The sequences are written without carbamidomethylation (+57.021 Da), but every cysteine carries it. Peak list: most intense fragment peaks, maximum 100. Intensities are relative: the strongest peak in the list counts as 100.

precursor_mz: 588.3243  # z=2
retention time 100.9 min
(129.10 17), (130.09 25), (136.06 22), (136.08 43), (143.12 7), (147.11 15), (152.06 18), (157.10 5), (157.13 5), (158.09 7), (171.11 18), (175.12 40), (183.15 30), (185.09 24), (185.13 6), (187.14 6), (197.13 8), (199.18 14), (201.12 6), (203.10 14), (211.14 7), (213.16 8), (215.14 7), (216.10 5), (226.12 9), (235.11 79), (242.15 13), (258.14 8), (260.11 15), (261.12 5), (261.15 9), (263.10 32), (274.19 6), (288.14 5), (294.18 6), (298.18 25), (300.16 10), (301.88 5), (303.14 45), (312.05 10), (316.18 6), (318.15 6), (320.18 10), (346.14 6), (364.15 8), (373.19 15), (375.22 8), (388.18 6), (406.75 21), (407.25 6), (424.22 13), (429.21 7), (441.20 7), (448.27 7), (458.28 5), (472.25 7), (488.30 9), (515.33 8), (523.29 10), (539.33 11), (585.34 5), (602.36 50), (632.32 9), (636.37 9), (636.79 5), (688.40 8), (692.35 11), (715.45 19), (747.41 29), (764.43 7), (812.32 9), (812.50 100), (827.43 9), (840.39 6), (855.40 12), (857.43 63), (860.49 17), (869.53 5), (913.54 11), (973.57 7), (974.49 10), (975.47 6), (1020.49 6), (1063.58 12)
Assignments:
175.12: y1
274.19: y2
515.33: y4
602.36: y5
715.45: y6
812.50: y7
406.75: y7 2+
913.54: y8
263.10: b2
364.15: b3
158.09: y1-NH3
585.34: y5-NH3
448.27: y8-H2O 2+
346.14: b3-H2O
235.11: a2
298.18: int. PIS
Best candidate: DFTPISQLVR (very high)
Calculated monoisotopic mass: 1174.6346 Da
Precursor neutral mass: 1174.634 Da
Stretches of unproven order: D1-F2, Q7-L8
Apparently also in the isolation window: TTLIGAMLVEK, charge 2, m/z 588.34; its peaks: y1 147.11, b2 203.10, b3 316.18, y3 375.22, y7 747.41, y8 860.49

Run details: Sample source (organism): Cupriavidus metallidurans CH34. The sample: medium: Tris-buffered mineral salt medium with sodium gluconate. Digestion: trypsin. Instrument = Orbitrap Exploris 480; fragmentation = HCD.